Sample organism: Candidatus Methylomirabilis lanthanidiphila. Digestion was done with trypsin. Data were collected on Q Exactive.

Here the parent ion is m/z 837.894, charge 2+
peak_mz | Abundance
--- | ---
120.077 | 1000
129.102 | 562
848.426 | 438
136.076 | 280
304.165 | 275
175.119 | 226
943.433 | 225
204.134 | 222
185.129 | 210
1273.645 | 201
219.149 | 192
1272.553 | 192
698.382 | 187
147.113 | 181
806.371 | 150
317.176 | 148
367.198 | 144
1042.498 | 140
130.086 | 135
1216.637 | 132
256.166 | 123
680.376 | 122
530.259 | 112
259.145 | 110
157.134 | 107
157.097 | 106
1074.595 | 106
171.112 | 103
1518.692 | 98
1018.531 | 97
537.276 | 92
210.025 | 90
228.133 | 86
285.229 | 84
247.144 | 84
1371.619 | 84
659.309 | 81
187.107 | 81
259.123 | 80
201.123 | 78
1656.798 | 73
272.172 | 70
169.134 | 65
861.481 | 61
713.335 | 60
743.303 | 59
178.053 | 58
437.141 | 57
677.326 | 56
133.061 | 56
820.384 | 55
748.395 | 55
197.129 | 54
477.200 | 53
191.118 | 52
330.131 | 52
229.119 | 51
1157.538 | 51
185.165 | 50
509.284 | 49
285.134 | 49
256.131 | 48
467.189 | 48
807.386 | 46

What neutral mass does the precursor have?
Take the m/z, subtract 1.00728, multiply what remains by 2, and you get 1673.773 Da.

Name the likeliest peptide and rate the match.
GVFVDDVHFEYYGK - firm, 99%

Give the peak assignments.
129.102 -> a2 | 136.076 -> imm Y | 304.165 -> b3 | 943.433 -> y7 | 204.134 -> y2 | 1272.553 -> y10 | 147.113 -> y1 | 806.371 -> y6 | 367.198 -> y3 | 1042.498 -> y8 | 130.086 -> y1-NH3 | 530.259 -> y4 | 157.097 -> b2 | 1518.692 -> y12 | 1371.619 -> y11 | 659.309 -> y5 | 187.107 -> y2-NH3 | 477.200 -> int. FVDD | 330.131 -> int. VDD | 467.189 -> int. DDVH

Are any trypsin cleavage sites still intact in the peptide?
No, none.

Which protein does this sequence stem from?
Uncharacterized protein (MELA_02082, A0A564ZLG0), residues 123 to 136.

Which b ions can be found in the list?
b2 and b3.